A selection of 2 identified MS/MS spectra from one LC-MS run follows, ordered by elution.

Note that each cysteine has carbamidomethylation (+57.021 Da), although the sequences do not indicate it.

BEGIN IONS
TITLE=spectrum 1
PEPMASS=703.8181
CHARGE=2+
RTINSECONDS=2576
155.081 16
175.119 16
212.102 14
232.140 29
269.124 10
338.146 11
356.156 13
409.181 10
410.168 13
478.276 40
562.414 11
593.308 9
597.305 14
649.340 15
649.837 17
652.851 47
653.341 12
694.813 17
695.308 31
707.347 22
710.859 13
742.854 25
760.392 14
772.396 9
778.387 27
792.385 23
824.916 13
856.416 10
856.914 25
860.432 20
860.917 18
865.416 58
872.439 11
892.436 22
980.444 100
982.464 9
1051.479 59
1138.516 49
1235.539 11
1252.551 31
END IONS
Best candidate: GPNSADSANDGFVR 99%
Calculated mass: 1405.6222 Da
Explained peaks: 980.444 y9, 1051.479 y10, 865.416 y8, 1138.516 y11, 478.276 y4, 1252.551 y12, 695.308 precursor-NH3²⁺, 778.387 y7, 707.347 y6, 694.813 precursor-H2O²⁺, 155.081 b2, 175.119 y1, 212.102 PN internal, 356.156 b4, 410.168 b5-NH3, 1235.539 y12-NH3, 338.146 b4-H2O, 269.124 b3, 409.181 b5-H2O, 593.308 y5

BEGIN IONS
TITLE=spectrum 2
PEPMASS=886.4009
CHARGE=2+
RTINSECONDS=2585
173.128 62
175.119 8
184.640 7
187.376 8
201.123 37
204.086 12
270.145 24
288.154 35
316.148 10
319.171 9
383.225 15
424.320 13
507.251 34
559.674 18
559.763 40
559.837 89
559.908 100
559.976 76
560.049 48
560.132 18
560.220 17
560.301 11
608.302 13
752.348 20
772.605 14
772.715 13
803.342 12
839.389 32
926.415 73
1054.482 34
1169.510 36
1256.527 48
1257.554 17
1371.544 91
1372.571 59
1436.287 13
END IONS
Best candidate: SLSLDSDQSSGSTTSGSR 99%
Calculated mass: 1770.7868 Da
Explained peaks: 1371.544 y14, 926.415 y10, 173.128 a2, 1256.527 y13, 201.123 b2, 1169.510 y12, 288.154 b3, 507.251 y5, 1054.482 y11, 839.389 y9, 270.145 b3-H2O, 752.348 y8, 383.225 b4-H2O, 608.302 y6, 316.148 SLD internal, 319.171 y3, 175.119 y1

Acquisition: The biological source of the sample is Homo sapiens. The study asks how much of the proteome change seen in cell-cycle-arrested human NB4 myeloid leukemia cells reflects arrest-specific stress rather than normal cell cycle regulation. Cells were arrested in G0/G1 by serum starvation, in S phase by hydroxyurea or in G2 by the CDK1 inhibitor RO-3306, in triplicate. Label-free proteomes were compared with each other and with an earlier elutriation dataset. The sample: strain: NB4; material: cells; medium: RPMI-1640; method: label-free nanoLC-MS/MS, Q Exactive, Top10 HCD. Fragmented by HCD.